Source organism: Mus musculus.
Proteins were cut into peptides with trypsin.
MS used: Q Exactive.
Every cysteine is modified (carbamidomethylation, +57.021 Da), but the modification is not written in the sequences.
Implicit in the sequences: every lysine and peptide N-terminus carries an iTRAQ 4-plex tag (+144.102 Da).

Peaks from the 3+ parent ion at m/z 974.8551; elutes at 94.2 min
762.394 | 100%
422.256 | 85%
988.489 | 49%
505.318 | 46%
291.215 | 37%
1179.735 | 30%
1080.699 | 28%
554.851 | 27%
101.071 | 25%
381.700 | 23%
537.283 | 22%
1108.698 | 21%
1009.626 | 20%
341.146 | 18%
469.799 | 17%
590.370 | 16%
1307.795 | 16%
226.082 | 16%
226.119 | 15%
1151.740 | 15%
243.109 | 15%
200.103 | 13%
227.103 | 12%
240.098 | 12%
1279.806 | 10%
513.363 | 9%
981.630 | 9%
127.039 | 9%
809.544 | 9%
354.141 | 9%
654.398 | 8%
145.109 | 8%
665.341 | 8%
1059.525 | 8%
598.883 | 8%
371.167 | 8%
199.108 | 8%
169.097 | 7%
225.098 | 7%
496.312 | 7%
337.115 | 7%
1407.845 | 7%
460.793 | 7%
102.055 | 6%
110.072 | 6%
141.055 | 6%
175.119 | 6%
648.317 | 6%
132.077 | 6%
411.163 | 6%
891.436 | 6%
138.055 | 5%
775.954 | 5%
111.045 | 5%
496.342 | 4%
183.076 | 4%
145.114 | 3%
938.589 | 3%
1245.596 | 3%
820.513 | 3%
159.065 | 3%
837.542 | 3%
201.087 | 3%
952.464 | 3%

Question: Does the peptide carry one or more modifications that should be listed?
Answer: Negative.

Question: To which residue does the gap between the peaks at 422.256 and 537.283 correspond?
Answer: The gap equals 115.027 and corresponds to aspartate (D), which has a residue mass of 115.027.

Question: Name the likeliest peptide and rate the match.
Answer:
#1 VLRPQVTAVAQQNQGEAPEPQDMK (high)

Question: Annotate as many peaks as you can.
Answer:
101.071  Q immonium
102.055  E immonium
145.109  whole tag
169.097  internal AP
183.076  internal EA-H2O
199.108  internal PE-CO
200.103  internal AQ
201.087  internal EA
226.119  internal PQ
227.103  internal PE
243.109  internal QN
291.215  y1
341.146  internal PQD
371.167  internal QQN
381.700  y5++
422.256  y2
460.793  b7-H2O++
469.799  b7++
496.312  b8-H2O++
496.342  b3-NH3
505.318  b8++
513.363  b3
537.283  y3
554.851  b9++
590.370  b10++
648.317  y4-NH3
654.398  b11++
665.341  y4
762.394  y5
809.544  a6
820.513  b6-NH3
837.542  b6
891.436  y6
938.589  b7
981.630  a8
988.489  y7
1009.626  b8
1059.525  y8
1080.699  a9
1108.698  b9
1151.740  a10
1179.735  b10
1245.596  y10
1307.795  b11

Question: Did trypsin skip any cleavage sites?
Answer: Zero.

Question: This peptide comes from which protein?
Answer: Cytoplasmic dynein 1 heavy chain 1 (Dync1h1, Q9JHU4), residues 481 to 504.